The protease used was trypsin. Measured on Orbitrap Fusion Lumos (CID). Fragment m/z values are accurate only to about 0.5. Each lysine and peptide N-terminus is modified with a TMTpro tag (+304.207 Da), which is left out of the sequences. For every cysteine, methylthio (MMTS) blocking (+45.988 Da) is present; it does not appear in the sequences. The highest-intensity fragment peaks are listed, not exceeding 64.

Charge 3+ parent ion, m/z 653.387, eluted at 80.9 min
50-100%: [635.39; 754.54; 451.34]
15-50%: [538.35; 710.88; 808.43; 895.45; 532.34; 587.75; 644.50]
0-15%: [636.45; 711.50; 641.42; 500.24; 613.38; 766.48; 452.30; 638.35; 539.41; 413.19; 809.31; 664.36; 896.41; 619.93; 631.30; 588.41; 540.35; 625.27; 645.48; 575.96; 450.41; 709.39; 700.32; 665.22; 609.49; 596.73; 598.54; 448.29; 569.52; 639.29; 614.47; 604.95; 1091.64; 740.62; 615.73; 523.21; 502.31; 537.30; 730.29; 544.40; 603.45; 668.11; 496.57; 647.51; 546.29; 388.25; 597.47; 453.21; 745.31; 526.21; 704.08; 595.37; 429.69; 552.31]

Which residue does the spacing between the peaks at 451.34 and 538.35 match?
A residue mass of 87.03, that of serine (S), matches the observed gap of 87.01.

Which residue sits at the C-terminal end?
Lysine [K].

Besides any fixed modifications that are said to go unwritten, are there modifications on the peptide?
None to report.

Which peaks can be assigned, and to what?
451.34: y(1), 538.35: y(2), 766.48: y(4), 532.34: y(7)++, 575.96: y(8)++, 638.35: b(3), 709.39: b(4), 808.43: b(5), 895.45: b(6), 448.29: b(6)++, 587.75: b(9)-H2O++, 710.88: b(11)++ or y(11)++, 639.29: b(3) isotope, 809.31: b(5) isotope, 896.41: b(6) isotope

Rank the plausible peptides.
FSVAVSPSLDLSK (99%)